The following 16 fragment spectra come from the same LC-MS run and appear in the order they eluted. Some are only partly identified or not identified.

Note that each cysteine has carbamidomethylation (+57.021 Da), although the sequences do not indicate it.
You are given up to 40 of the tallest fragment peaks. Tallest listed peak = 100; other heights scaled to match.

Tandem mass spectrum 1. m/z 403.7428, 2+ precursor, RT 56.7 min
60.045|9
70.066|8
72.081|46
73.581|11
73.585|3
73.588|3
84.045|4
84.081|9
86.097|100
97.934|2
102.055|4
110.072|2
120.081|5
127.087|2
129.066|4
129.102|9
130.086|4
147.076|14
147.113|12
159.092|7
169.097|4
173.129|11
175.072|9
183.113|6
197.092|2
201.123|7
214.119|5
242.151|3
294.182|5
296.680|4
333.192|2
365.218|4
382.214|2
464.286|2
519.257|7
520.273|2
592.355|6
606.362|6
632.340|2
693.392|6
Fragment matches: 147.113 (y1) | 294.182 (y2) | 365.218 (y3) | 464.286 (y4) | 606.362 (y6) | 693.392 (y7) | 201.123 (b2) | 129.102 (y1-H2O) | 130.086 (y1-NH3) | 183.113 (b2-H2O) | 173.129 (a2) | 242.151 (int(AAV)) | 60.045 (imm(S)) | 72.081 (imm(V)) | 84.081 (imm(K-NH3)) | 86.097 (imm(L/I)) | 120.081 (imm(F))
Proposed peptide: ISAAVAFK
Chance of being right: 0.99
Other candidates: n/a
Cleavages seen: 6 of 7 | Species: Nematostella vectensis | Neutral mass: 805.471 Da

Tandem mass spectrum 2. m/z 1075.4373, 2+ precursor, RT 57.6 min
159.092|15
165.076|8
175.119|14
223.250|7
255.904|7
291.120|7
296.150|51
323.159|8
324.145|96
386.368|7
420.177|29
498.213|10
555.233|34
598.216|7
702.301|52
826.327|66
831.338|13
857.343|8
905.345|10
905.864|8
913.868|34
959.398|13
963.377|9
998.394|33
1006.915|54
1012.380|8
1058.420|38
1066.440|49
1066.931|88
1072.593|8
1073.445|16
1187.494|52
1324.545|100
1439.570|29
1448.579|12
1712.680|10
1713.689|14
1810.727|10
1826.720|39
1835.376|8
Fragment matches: 175.119 (y1) | 498.213 (y3) | 555.233 (y4) | 702.301 (y5) | 831.338 (y6) | 959.398 (y7) | 1073.445 (y8) | 1187.494 (y9) | 1324.545 (y10) | 1439.570 (y11) | 1712.680 (y13) | 1826.720 (y14) | 913.868 (y14(2+)) | 1006.915 (y15(2+)) | 324.145 (b2) | 598.216 (b4) | 826.327 (b6) | 963.377 (b7) | 1448.579 (b11) | 905.345 (y14-NH3(2+)) | 998.394 (y15-NH3(2+)) | 420.177 (b3-H2O) | 296.150 (a2) | 1066.440 (parent-H2O(2+)) | 1066.931 (parent-NH3(2+)) | 159.092 (imm(W)) | 1713.689 (y13+i)
Proposed peptide: HWNCLDHNNQEFGYCR
Chance of being right: 0.99
Other candidates: n/a
Cleavages seen: 14 of 15 | Species: Nematostella vectensis | Neutral mass: 2148.860 Da

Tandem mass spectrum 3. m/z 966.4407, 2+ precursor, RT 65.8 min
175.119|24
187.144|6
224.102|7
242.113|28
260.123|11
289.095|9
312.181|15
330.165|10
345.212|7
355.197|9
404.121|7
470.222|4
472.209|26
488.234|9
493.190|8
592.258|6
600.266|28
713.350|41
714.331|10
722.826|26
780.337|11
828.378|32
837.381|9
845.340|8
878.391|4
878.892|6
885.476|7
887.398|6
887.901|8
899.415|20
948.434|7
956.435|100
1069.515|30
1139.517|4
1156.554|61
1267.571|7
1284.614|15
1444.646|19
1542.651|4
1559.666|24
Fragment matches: 175.119 (y1) | 312.181 (y2) | 472.209 (y3) | 600.266 (y4) | 713.350 (y5) | 828.378 (y6) | 899.415 (y7) | 956.435 (y8) | 1069.515 (y9) | 1156.554 (y10) | 1284.614 (y11) | 1444.646 (y12) | 722.826 (y12(2+)) | 1559.666 (y13) | 780.337 (y13(2+)) | 887.398 (y15(2+)) | 260.123 (b3) | 488.234 (b5) | 1139.517 (y10-NH3) | 1267.571 (y11-NH3) | 1542.651 (y13-NH3) | 878.391 (y15-H2O(2+)) | 878.892 (y15-NH3(2+)) | 242.113 (b3-H2O) | 355.197 (b4-H2O) | 470.222 (b5-H2O) | 845.340 (b8-H2O) | 289.095 (int(CQ)) | 330.165 (int(TLD)) | 404.121 (int(DCQ)) | 887.901 (y15(2+)+i)
Proposed peptide: ASTLDCQSLGADIQCHR
Chance of being right: 0.99
Other candidates: n/a
Cleavages seen: 15 of 16 | Species: Nematostella vectensis | Neutral mass: 1930.867 Da

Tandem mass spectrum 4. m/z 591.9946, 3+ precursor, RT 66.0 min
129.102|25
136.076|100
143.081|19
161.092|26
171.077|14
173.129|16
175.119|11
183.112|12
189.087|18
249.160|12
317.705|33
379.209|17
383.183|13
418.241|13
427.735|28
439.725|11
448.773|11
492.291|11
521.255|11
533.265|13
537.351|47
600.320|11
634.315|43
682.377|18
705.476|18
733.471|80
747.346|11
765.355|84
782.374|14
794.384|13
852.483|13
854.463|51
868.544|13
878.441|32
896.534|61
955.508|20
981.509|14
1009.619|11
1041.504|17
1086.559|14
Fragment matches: 418.241 (y3) | 533.265 (y4) | 634.315 (y5) | 765.355 (y6) | 383.183 (y6(2+)) | 878.441 (y7) | 439.725 (y7(2+)) | 1041.504 (y8) | 521.255 (y8(2+)) | 537.351 (b5) | 317.705 (b6(2+)) | 733.471 (b7) | 896.534 (b8) | 448.773 (b8(2+)) | 1009.619 (b9) | 129.102 (y1-H2O) | 747.346 (y6-H2O) | 705.476 (a7) | 868.544 (a8) | 136.076 (imm(Y))
Proposed peptide: VARPLPVYIMTDRDK
Chance of being right: 0.99
Other candidates: n/a
Cleavages seen: 8 of 14 | Species: Nematostella vectensis | Neutral mass: 1772.962 Da

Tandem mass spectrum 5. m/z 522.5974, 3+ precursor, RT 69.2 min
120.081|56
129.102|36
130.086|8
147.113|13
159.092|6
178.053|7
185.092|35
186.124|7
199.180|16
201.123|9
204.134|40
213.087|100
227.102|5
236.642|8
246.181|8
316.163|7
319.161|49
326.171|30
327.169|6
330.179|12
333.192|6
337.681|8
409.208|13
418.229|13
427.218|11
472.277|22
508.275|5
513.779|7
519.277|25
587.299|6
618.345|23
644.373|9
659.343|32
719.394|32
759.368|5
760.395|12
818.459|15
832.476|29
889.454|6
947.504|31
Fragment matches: 147.113 (y1) | 333.192 (y2) | 659.343 (y5) | 330.179 (y5(2+)) | 760.395 (y6) | 129.102 (y1-H2O) | 130.086 (y1-NH3) | 316.163 (y2-NH3) | 889.454 (y7-H2O) | 327.169 (int(PTQ)) | 120.081 (imm(F)) | 159.092 (imm(W))
Proposed peptide: MKGENVFTPTQWK
Chance of being right: 0.90
Other candidates: n/a
Cleavages seen: 4 of 12 | Species: Nematostella vectensis | Neutral mass: 1564.770 Da

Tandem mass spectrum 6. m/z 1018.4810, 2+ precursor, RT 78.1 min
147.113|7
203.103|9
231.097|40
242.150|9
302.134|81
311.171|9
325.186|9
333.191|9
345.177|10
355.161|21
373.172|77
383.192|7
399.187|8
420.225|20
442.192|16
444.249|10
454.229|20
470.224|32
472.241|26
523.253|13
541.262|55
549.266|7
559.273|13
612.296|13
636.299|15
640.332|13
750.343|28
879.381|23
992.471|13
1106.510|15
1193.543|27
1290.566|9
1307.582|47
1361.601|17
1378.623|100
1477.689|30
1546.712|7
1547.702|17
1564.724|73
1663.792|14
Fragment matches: 147.113 (y1) | 333.191 (y2) | 420.225 (y3) | 549.266 (y4) | 636.299 (y5) | 750.343 (y6) | 879.381 (y7) | 992.471 (y8) | 1106.510 (y9) | 1193.543 (y10) | 1307.582 (y11) | 1378.623 (y12) | 1477.689 (y13) | 1564.724 (y14) | 1663.792 (y15) | 231.097 (b2) | 302.134 (b3) | 373.172 (b4) | 472.241 (b5) | 559.273 (b6) | 1290.566 (y11-NH3) | 1361.601 (y12-NH3) | 1546.712 (y14-H2O) | 1547.702 (y14-NH3) | 355.161 (b4-H2O) | 454.229 (b5-H2O) | 541.262 (b6-H2O) | 640.332 (b7-H2O) | 203.103 (a2) | 345.177 (a4) | 242.150 (int(AAV))
Proposed peptide: TEAAVSVANSNLENSESWK
Chance of being right: 0.99
Other candidates: n/a
Cleavages seen: 17 of 18 | Species: Nematostella vectensis | Neutral mass: 2034.947 Da

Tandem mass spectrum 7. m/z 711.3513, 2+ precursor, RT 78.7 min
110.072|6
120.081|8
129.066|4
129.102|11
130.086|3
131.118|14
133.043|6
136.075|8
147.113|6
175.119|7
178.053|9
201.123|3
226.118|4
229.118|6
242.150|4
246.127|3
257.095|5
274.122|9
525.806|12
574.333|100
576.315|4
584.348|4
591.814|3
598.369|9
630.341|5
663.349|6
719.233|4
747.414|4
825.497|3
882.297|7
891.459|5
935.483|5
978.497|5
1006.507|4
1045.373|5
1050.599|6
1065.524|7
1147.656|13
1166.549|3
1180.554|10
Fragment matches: 147.113 (y1) | 576.315 (y5) | 663.349 (y6) | 891.459 (y8) | 978.497 (y9) | 1065.524 (y10) | 1180.554 (y11) | 129.066 (b2) | 242.150 (b3) | 129.102 (y1-H2O) | 130.086 (y1-NH3) | 133.043 (imm(C(cam)))
Proposed peptide: GAIDSSDLSGCLVK
Chance of being right: 0.99
Other candidates: n/a
Cleavages seen: 8 of 13 | Species: Nematostella vectensis | Neutral mass: 1420.688 Da

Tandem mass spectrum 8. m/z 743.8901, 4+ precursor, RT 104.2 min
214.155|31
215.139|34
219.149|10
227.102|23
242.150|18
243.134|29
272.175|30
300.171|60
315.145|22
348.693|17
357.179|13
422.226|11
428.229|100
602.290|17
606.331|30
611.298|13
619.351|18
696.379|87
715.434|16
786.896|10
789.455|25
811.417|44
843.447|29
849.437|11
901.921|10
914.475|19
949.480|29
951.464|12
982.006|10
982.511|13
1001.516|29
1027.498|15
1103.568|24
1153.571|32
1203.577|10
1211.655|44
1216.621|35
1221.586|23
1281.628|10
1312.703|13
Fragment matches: 696.379 (y6) | 348.693 (y6(2+)) | 843.447 (y7) | 422.226 (y7(2+)) | 1001.516 (y9) | 1211.655 (y11) | 606.331 (y11(2+)) | 1312.703 (y12) | 982.006 (y18(2+)) | 1103.568 (y21(2+)) | 1216.621 (y23(2+)) | 811.417 (y23(3+)) | 300.171 (b2) | 428.229 (b3) | 272.175 (a2) | 214.155 (int(QI-CO)) | 215.139 (int(LT)) | 227.102 (int(PE)) | 242.150 (int(QI)) | 315.145 (int(WQ)) | 982.511 (y18(2+)+i)
Proposed peptide: IWQIPESGVAQNHSLTPLSAFPLHSSR
Chance of being right: 0.90
Other candidates: n/a
Cleavages seen: 10 of 26 | Species: Nematostella vectensis | Neutral mass: 2971.531 Da

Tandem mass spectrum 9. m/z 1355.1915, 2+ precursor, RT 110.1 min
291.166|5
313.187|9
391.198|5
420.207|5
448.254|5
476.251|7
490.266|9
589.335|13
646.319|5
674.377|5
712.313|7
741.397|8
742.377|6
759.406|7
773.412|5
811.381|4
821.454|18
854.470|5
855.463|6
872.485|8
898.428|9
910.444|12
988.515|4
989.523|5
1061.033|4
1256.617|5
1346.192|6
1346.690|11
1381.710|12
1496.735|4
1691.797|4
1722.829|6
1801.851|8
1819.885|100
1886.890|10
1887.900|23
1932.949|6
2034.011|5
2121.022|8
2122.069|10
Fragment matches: 291.166 (y3) | 420.207 (y4) | 712.313 (y6) | 811.381 (y7) | 1381.710 (y12) | 1496.735 (y13) | 1722.829 (y15) | 1819.885 (y16) | 910.444 (y16(2+)) | 1932.949 (y17) | 2034.011 (y18) | 1061.033 (y19(2+)) | 313.187 (b3) | 476.251 (b4) | 589.335 (b5) | 759.406 (b7-H2O) | 872.485 (b8-H2O) | 448.254 (a4) | 1346.192 (parent-H2O(2+)) | 391.198 (int(NYL)) | 490.266 (int(VNYL)) | 1346.690 (parent-H2O(2+)+i)
Proposed peptide: VVNYLSTLPPEDRPFGIVYEESGK
Chance of being right: 0.99
Other candidates: n/a
Cleavages seen: 13 of 23 | Species: Nematostella vectensis | Neutral mass: 2708.368 Da

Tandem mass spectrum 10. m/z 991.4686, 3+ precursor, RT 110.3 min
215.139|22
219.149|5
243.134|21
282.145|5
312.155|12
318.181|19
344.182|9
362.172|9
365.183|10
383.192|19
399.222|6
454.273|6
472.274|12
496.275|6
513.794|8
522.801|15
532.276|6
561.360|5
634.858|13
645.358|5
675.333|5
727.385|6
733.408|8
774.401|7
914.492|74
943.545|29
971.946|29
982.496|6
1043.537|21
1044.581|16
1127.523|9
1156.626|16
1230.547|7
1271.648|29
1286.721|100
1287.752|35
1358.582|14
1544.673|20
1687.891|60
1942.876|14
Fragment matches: 454.273 (y4) | 727.385 (y6) | 1127.523 (y10) | 1358.582 (y12) | 1544.673 (y13) | 1942.876 (y17) | 971.946 (y17(2+)) | 243.134 (b2) | 312.155 (b3-H2O) | 383.192 (b4-H2O) | 496.275 (b5-H2O) | 215.139 (a2) | 399.222 (int(SIPT))
Proposed peptide: ELSALSNDSIPTTVWACGNNDSWGHLK
Chance of being right: 0.90
Other candidates: n/a
Cleavages seen: 7 of 26 | Species: Nematostella vectensis | Neutral mass: 2971.384 Da

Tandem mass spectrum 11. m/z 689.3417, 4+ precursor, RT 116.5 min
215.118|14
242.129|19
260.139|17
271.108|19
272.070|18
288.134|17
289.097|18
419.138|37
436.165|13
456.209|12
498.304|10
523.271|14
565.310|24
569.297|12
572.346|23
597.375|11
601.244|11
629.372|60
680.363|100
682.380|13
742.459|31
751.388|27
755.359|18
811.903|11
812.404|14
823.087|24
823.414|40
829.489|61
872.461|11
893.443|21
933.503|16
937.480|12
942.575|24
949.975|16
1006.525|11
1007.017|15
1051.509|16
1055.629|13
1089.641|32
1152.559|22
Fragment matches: 565.310 (y4) | 751.388 (y5) | 937.480 (y6) | 1051.509 (y7) | 1152.559 (y8) | 755.359 (y11(2+)) | 811.903 (y12(2+)) | 893.443 (y13(2+)) | 949.975 (y14(2+)) | 1006.525 (y15(2+)) | 823.087 (y19(3+)) | 288.134 (b2) | 260.139 (a2) | 456.209 (int(PDDK)) | 569.297 (int(PDDKL)) | 682.380 (int(PDDKLL)) | 812.404 (y12(2+)+i) | 823.414 (y19(3+)+i)
Proposed peptide: WTPDDKLLYINDKTNWWNLYR
Chance of being right: 0.90
Other candidates: n/a
Cleavages seen: 11 of 20 | Species: Nematostella vectensis | Neutral mass: 2753.338 Da
Probable co-eluting peptide: QCFLSLGALVNR (2+, m/z 689.36): 289.097 (b2) | 436.165 (b3) | 629.372 (y6) | 742.459 (y7) | 829.489 (y8) | 942.575 (y9) | 1089.641 (y10)

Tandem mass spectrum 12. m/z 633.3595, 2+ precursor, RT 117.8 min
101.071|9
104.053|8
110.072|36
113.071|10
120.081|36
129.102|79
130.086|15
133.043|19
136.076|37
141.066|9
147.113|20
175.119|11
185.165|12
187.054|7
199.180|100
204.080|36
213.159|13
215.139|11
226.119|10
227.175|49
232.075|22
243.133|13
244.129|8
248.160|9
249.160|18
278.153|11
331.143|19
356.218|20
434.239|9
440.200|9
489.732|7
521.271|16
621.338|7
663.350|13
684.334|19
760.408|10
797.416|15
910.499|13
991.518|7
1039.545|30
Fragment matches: 147.113 (y1) | 248.160 (y2) | 434.239 (y3) | 521.271 (y4) | 684.334 (y5) | 797.416 (y6) | 910.499 (y7) | 1039.545 (y8) | 227.175 (b2) | 356.218 (b3) | 129.102 (y1-H2O) | 130.086 (y1-NH3) | 199.180 (a2) | 215.139 (int(IE-CO)) | 243.133 (int(IE)) | 136.076 (imm(Y))
Proposed peptide: IIELLYSWTK
Chance of being right: 0.99
Other candidates: n/a
Cleavages seen: 8 of 9 | Species: Nematostella vectensis | Neutral mass: 1264.704 Da

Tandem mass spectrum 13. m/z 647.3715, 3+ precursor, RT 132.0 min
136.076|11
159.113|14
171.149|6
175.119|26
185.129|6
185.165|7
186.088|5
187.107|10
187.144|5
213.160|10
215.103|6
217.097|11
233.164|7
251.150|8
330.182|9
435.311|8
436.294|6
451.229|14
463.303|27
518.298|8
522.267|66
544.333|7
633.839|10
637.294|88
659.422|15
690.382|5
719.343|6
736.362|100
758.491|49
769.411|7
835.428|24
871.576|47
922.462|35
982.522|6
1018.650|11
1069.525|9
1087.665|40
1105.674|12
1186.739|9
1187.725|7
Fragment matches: 175.119 (y1) | 451.229 (y3) | 522.267 (y4) | 637.294 (y5) | 736.362 (y6) | 835.428 (y7) | 922.462 (y8) | 1069.525 (y9) | 213.160 (b2) | 463.303 (b4) | 659.422 (b6) | 758.491 (b7) | 871.576 (b8) | 436.294 (b8(2+)) | 1018.650 (b9) | 1105.674 (b10) | 719.343 (y6-NH3) | 1087.665 (b10-H2O) | 544.333 (b10-H2O(2+)) | 1186.739 (b11-H2O) | 185.165 (a2) | 435.311 (a4) | 159.113 (int(SV-CO)) | 187.107 (int(SV)) | 215.103 (int(VD)) | 251.150 (int(IH))
Proposed peptide: VLIHPVVLFSVVDAFER
Chance of being right: 0.99
Other candidates: n/a
Cleavages seen: 12 of 16 | Species: Nematostella vectensis | Neutral mass: 1939.093 Da

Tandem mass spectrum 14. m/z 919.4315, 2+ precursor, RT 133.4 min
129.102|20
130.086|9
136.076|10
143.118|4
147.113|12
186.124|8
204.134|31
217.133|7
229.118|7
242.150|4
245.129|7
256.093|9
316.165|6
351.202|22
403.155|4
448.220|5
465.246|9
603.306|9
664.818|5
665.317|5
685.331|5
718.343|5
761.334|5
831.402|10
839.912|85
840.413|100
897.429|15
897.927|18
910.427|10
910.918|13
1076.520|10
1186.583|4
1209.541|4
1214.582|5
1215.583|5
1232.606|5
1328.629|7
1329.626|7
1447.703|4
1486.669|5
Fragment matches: 718.343 (b6) | 1329.626 (b11) | 665.317 (b11(2+)) | 910.427 (parent-H2O(2+)) | 910.918 (parent-NH3(2+)) | 136.076 (imm(Y))
Proposed peptide: DPFAMRPFFGYNYGR
Chance of being right: 0.55
Other candidates: KNYAPEAGQQQTEMNK isolated at M+1 (prob. 0.05)
More than one sequence is compatible with the scan.
Neutral mass: 1836.848 Da

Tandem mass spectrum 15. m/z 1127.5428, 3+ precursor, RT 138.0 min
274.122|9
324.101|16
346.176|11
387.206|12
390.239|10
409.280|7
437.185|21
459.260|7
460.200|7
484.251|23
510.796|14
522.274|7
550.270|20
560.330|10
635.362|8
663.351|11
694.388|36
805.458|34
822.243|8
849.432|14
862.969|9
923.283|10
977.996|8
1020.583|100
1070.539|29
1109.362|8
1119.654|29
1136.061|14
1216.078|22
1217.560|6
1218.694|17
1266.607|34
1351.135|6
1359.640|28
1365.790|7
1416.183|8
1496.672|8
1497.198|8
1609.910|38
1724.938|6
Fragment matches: 484.251 (y4) | 694.388 (y6) | 1020.583 (y9) | 510.796 (y9(2+)) | 1119.654 (y10) | 560.330 (y10(2+)) | 1365.790 (y12) | 1609.910 (y14) | 805.458 (y14(2+)) | 1724.938 (y15) | 862.969 (y15(2+)) | 977.996 (y17(2+)) | 1070.539 (y19(2+)) | 1136.061 (y20(2+)) | 1216.078 (y21(2+)) | 1266.607 (y22(2+)) | 1359.640 (y23(2+)) | 1416.183 (y24(2+)) | 390.239 (b3) | 550.270 (b4) | 663.351 (b5) | 849.432 (b6) | 1351.135 (y23-NH3(2+)) | 522.274 (a4) | 635.362 (a5) | 274.122 (int(CL)) | 324.101 (int(YC)) | 437.185 (int(LYC)) | 460.200 (int(CLW))
Proposed peptide: LLYCLWTCMGQDDDPFFVVPTKPLPPDR
Chance of being right: 0.99
Other candidates: n/a
Cleavages seen: 15 of 27 | Neutral mass: 3379.607 Da

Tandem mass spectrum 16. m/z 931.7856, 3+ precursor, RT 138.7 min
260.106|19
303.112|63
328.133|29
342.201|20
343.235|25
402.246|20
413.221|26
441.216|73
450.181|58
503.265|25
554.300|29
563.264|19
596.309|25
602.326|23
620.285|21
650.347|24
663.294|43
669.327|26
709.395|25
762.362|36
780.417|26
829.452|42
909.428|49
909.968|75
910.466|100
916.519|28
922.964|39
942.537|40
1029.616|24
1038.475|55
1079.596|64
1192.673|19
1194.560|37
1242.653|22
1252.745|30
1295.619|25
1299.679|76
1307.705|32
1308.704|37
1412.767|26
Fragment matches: 343.235 (y3) | 503.265 (y4) | 663.294 (y5) | 762.362 (y6) | 909.428 (y7) | 1038.475 (y8) | 1194.560 (y10) | 1295.619 (y11) | 596.309 (b5) | 709.395 (b6)
Proposed peptide: YYGVLLPCNTGLFTGVEFVCCPVK
Chance of being right: 0.90
Other candidates: n/a
Cleavages seen: 10 of 23 | Species: Nematostella vectensis | Neutral mass: 2792.335 Da

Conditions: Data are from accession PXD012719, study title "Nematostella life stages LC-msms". Taxon: Nematostella vectensis. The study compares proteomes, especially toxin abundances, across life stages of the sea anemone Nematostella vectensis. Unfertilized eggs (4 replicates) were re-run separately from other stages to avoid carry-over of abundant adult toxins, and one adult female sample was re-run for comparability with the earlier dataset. Protein cleavage by trypsin. The peptide ions were fragmented by HCD; the mass spectrometer was Q Exactive.